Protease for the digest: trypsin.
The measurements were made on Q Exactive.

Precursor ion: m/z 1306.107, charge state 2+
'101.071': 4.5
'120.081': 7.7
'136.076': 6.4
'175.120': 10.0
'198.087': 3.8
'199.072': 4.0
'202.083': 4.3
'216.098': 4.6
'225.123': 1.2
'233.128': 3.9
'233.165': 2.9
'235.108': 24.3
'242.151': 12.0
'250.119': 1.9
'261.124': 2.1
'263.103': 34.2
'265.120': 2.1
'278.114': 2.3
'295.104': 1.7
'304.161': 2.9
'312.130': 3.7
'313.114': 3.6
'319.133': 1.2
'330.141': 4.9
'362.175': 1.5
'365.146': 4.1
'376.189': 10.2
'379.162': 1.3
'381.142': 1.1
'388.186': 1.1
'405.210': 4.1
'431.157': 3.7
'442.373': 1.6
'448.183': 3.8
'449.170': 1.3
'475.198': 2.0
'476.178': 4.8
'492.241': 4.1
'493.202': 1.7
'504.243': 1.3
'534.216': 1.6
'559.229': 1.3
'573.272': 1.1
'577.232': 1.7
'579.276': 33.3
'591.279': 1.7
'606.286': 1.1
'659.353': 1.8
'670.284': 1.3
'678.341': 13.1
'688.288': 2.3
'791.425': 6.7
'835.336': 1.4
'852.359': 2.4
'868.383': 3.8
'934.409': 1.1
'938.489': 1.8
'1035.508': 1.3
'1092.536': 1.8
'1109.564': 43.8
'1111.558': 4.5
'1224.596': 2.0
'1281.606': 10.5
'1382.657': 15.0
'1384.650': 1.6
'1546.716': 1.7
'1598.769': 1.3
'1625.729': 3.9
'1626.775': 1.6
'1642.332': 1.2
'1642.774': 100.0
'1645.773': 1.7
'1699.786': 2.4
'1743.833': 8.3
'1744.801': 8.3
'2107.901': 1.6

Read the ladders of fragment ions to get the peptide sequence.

Precursor m/z = 1306.107, charge = 2+, neutral mass = 2610.199 Da.

The y ions, taken from the C-terminus, build up from water plus a proton (19.018):
y1 175.120: +156.102 = R
y2 304.161: +129.041 = E
y3 405.210: +101.049 = T
y4 492.241: +87.031 = S
y5 579.276: +87.035 = S
y6 678.341: +99.065 = V
y7 791.425: +113.084 = L/I
y8 938.489: +147.064 = F
y10 1109.564: +171.075 = a mass that would fit G + N
y11 1224.596: +115.032 = D
y12 1281.606: +57.010 = G
y13 1382.657: +101.051 = T
y15 1642.774: +260.117 = a mass that would fit L/I + M(+15.99), or P + Y
y16 1743.833: +101.059 = T
Delta (MH+ - last y): 867.37 = a stretch of undetermined residues

From a start of one proton (1.007), the b ions read from the N-terminal end:
b2 263.103: +262.096 = a mass that would fit D + F, or M + M
b3 376.189: +113.086 = L/I
b4 504.243: +128.054 = Q
b5 591.279: +87.036 = S
b7 868.383: +277.104 = a mass that would fit N + Y

These singly charged ions give only part of the sequence: [262.096]LQS[277.104]T[260.117]TGD[171.075]FLVSSTER. L is written for L/I.

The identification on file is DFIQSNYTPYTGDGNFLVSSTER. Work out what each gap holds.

- DF: calculated 262.095, observed 262.096
- NY: calculated 277.106, observed 277.104
- PY: calculated 260.116, observed 260.117
- GN: calculated 171.064, observed 171.075
Total: 2610.187 Da calculated, 2610.199 Da from the precursor.

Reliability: confident, 99%
Annotation: 101.07 = Q immonium, 120.08 = F immonium, 136.08 = Y immonium, 175.12 = y1, 198.09 = internal QS-H2O, 202.08 = internal SN, 216.10 = internal QS, 233.13 = internal PY-CO, 235.11 = a2, 242.15 = internal IQ, 250.12 = internal NY-CO, 261.12 = internal PY, 263.10 = b2, 265.12 = internal YT, 278.11 = internal NY, 304.16 = y2, 312.13 = internal QSN-H2O, 330.14 = internal QSN, 362.18 = internal YTP, 365.15 = internal SNY, 376.19 = b3, 379.16 = internal NYT, 388.19 = y3-NH3, 405.21 = y3, 492.24 = y4, 493.20 = internal QSNY, 504.24 = b4, 573.27 = b5-H2O, 579.28 = y5, 591.28 = b5, 678.34 = y6, 688.29 = b6-NH3, 791.43 = y7, 868.38 = b7, 938.49 = y8, 1035.51 = y9-NH3, 1092.54 = y10-NH3, 1109.56 = y10, 1224.60 = y11, 1281.61 = y12, 1382.66 = y13, 1625.73 = y15-NH3, 1642.77 = y15, 1743.83 = y16